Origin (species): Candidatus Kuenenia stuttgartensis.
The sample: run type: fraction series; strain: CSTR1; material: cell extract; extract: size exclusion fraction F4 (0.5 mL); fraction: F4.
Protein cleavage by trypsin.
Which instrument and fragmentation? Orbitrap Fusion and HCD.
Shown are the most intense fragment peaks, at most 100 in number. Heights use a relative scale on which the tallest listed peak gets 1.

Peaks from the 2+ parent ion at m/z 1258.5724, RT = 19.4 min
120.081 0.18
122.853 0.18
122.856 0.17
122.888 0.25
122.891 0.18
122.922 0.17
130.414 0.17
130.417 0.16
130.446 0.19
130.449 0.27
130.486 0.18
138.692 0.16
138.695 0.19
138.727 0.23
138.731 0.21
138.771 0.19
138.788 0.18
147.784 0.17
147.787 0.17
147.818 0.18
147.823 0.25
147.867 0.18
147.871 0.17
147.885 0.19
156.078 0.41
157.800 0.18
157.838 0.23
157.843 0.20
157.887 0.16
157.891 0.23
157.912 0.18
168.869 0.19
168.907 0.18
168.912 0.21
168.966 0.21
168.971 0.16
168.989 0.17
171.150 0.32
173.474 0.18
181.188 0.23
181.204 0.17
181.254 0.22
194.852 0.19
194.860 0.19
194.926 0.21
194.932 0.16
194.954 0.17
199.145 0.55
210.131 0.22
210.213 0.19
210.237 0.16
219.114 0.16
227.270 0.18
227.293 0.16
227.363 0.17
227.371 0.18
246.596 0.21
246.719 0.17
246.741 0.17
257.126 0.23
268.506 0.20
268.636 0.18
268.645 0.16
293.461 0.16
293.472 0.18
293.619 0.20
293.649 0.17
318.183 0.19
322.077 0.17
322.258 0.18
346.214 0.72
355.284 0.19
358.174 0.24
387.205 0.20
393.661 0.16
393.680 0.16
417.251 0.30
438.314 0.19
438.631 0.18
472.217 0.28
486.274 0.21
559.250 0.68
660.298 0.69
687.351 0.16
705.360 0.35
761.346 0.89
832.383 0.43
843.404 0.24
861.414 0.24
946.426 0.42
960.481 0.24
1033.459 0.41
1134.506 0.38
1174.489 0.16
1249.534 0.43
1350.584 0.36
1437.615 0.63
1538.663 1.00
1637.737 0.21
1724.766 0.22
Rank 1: VVFASNSSSVTSTDTSNATTSNTTH
Confidence: near certain, 99%
Modifications: none
Chemical formula: C101H162N30O45
Calculated monoisotopic mass: 2515.1310 Da
Explained intensity: 46%
Backbone bonds with an ion: 21 of 24
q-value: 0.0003
Peak identities: 120.081: imm(F), 156.078: y1, 171.150: a2, 199.145: b2, 219.114: internal FA, 257.126: y2, 318.183: internal VFA, 346.214: b3, 358.174: y3, 417.251: b4, 472.217: y4, 486.274: b5-H2O, 559.250: y5, 660.298: y6, 687.351: b7-H2O, 705.360: b7, 761.346: y7, 832.383: y8, 861.414: b9-H2O, 946.426: y9, 960.481: b10-H2O, 1033.459: y10, 1134.506: y11, 1249.534: y12, 1350.584: y13, 1437.615: y14, 1538.663: y15, 1637.737: y16, 1724.766: y17